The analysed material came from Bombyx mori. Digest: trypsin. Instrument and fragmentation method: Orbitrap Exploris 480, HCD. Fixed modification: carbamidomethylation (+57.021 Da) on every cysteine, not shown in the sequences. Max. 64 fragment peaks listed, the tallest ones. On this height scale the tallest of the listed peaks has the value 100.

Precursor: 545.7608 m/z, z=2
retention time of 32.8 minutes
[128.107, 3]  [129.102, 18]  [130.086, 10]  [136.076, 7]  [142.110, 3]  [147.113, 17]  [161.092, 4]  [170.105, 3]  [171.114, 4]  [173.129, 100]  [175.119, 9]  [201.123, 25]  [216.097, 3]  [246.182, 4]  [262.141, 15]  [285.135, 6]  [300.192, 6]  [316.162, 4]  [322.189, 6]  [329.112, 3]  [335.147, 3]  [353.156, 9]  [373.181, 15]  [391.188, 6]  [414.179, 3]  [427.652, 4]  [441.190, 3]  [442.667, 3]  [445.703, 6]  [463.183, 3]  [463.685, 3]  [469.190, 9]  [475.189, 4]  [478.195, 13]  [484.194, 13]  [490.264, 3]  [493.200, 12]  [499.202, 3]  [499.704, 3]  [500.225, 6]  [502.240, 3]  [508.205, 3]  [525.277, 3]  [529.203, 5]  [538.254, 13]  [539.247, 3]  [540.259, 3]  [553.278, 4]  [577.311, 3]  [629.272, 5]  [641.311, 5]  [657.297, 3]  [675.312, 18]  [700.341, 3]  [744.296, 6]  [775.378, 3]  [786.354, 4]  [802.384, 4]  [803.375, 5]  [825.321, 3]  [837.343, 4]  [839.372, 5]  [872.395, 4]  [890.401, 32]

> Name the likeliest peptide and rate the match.
  SLSQHFEDK [0.99]

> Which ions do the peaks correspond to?
173.129 -> a2 | 890.401 -> y7 | 201.123 -> b2 | 129.102 -> y1-H2O | 675.312 -> y5 | 147.113 -> y1 | 262.141 -> y2 | 538.254 -> y4 | 130.086 -> y1-NH3 | 353.156 -> int. SQH | 500.225 -> int. SQHF | 445.703 -> y7 2+ | 285.135 -> int. HF | 391.188 -> y3 | 529.203 -> int. HFED | 803.375 -> y6 | 872.395 -> y7-H2O | 786.354 -> y6-NH3 | 553.278 -> b5 | 502.240 -> y8 2+ | 335.147 -> int. SQH-H2O | 525.277 -> a5 | 414.179 -> int. HFE | 216.097 -> int. SQ | 657.297 -> y5-H2O | 700.341 -> b6

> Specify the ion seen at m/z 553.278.
The ion at m/z 553.278 is b5, corresponding to the first 5 residues (SLSQH), charge 1+.